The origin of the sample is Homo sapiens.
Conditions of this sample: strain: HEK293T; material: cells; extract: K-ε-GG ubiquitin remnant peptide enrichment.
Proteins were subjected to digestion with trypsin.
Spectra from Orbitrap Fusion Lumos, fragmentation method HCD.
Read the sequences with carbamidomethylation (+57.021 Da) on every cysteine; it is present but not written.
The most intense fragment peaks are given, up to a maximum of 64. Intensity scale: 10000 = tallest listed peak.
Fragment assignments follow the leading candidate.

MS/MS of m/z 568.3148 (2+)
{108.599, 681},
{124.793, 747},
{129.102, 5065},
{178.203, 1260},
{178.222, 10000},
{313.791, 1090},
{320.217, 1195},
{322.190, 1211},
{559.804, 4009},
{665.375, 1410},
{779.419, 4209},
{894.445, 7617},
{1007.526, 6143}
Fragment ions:
322.190,y2
665.375,y4
779.419,y5
894.445,y6
1007.526,y7
559.804,precursor-NH3 2+
Best hit: KLDNTK(gg)FR - firm
PTMs: a diglycine remnant of ubiquitin on K6; Precursor error: +0.4 ppm; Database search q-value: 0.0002